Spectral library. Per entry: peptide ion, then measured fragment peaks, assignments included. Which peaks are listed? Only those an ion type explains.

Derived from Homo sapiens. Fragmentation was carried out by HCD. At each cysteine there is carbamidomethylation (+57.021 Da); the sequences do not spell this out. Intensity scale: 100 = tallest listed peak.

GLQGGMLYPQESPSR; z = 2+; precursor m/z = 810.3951
#1 101.071 ... 12 <imm(Q)>
#2 136.076 ... 6 <imm(Y)>
#3 143.118 ... 100 <a2>
#4 171.113 ... 8 <b2>
#5 175.119 ... 18 <y1>
#6 226.119 ... 11 <PQ internal>
#7 299.171 ... 18 <b3>
#8 356.193 ... 6 <b4>
#9 413.214 ... 20 <b5>
#10 446.235 ... 12 <y4>
#11 544.255 ... 12 <b6>
#12 800.389 ... 60 <y7>
#13 963.454 ... 27 <y8>
#14 1076.542 ... 18 <y9>
#15 1264.592 ... 12 <y11>
#16 1321.623 ... 58 <y12>
#17 1432.659 ... 8 <y13-NH3>
#18 1449.674 ... 8 <y13>
How sure: very high, 99%

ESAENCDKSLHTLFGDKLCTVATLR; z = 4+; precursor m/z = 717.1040
#1 175.119 ... 30 <y1>
#2 187.144 ... 13 <TL-CO internal>
#3 189.086 ... 24 <a2>
#4 199.071 ... 35 <b2-H2O>
#5 201.086 ... 17 <AE internal>
#6 201.123 ... 12 <SL internal>
#7 215.138 ... 27 <TL internal>
#8 217.081 ... 18 <b2>
#9 244.128 ... 10 <DK internal>
#10 270.108 ... 19 <b3-H2O>
#11 389.250 ... 17 <y3>
#12 460.286 ... 58 <y4>
#13 531.308 ... 14 <y9 2+>
#14 559.354 ... 45 <y5>
#15 617.333 ... 13 <y11 2+>
#16 660.402 ... 73 <y6>
#17 690.867 ... 39 <y12 2+>
#18 747.409 ... 19 <y13 2+>
#19 797.933 ... 30 <y14 2+>
#20 817.082 ... 11 <y21 3+>
#21 820.432 ... 100 <y7>
#22 866.465 ... 14 <y15 2+>
#23 933.515 ... 39 <y8>
#24 1233.660 ... 15 <y11>
#25 1234.663 ... 17 <y11 isotope>
#26 1380.724 ... 14 <y12>
How sure: very high, 99%

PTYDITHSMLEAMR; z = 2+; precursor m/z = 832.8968
#1 110.072 ... 3 <imm(H)>
#2 136.076 ... 10 <imm(Y)>
#3 171.114 ... 8 <a2>
#4 175.120 ... 18 <y1>
#5 181.098 ... 9 <b2-H2O>
#6 199.109 ... 19 <b2>
#7 265.117 ... 4 <TY internal>
#8 344.161 ... 8 <b3-H2O>
#9 362.172 ... 5 <b3>
#10 377.197 ... 22 <y3>
#11 380.147 ... 8 <TYD internal>
#12 459.187 ... 7 <b4-H2O>
#13 477.200 ... 81 <b4>
#14 487.732 ... 7 <y8 2+>
#15 506.242 ... 11 <y4>
#16 562.292 ... 17 <a5>
#17 572.272 ... 7 <b5-H2O>
#18 590.284 ... 21 <b5>
#19 619.320 ... 5 <y5>
#20 652.313 ... 10 <y11 2+>
#21 673.320 ... 9 <b6-H2O>
#22 691.333 ... 10 <b6>
#23 733.844 ... 25 <y12 2+>
#24 750.372 ... 9 <y6>
#25 784.363 ... 32 <y13 2+>
#26 823.885 ... 37 <prec-H2O 2+>
#27 828.395 ... 7 <b7>
#28 837.396 ... 77 <y7>
#29 974.459 ... 88 <y8>
#30 1075.512 ... 100 <y9>
#31 1188.592 ... 23 <y10>
How sure: very high, 99%